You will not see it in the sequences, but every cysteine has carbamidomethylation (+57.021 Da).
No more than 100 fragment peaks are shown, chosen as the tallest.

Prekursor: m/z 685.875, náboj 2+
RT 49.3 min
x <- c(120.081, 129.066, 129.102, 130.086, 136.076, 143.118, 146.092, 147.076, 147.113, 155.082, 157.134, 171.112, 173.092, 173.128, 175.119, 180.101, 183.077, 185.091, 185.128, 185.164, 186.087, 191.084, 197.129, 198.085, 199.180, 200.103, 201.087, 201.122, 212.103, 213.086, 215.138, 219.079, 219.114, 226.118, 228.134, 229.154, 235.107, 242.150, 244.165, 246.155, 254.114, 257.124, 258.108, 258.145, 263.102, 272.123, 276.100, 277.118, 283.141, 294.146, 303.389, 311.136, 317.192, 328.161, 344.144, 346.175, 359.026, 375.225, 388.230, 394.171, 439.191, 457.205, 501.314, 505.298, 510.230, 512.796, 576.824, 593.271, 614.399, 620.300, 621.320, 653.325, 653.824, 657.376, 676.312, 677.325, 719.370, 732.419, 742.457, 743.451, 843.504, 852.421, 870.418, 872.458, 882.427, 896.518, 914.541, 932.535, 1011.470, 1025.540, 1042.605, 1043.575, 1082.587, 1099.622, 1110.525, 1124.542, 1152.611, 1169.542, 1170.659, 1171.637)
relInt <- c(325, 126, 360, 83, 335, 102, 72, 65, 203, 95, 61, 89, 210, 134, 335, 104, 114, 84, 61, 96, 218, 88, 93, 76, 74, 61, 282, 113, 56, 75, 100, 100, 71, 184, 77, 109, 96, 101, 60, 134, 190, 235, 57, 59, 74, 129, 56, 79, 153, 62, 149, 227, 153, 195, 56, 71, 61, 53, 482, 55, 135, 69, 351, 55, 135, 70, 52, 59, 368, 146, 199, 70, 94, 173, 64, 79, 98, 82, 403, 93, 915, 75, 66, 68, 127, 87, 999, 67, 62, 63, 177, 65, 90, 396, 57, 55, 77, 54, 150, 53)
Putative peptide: EAAGQATQLIAAAR
Conf.: 0.99
Close rivals: none
Mods: none | Formula: C57H99N19O20 | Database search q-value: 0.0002 | Neutral mass: 1369.735 Da | Residues whose order the peaks leave open: E1-A2
Fragment ions:
129.066,int AG
157.134,int IA-28
173.092,a2
175.119,y1
183.077,b2-18
185.128,int IA
186.087,int GQ
200.103,int QA
201.087,b2
242.150,int QL
246.155,y2
254.114,b3-18
257.124,int AGQ
272.123,b3
311.136,b4-18
317.192,y3
328.161,int AAGQ
388.230,y4
439.191,b5-18
457.205,b5
501.314,y5
510.230,b6-18
512.796,y10-18^2+
576.824,y12-18^2+
614.399,y6
742.457,y7
843.504,y8
852.421,b9-18
914.541,y9
1042.605,y10
1082.587,y11-17
1099.622,y11
1170.659,y12

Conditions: Protein cleavage by trypsin. Fragmented using HCD.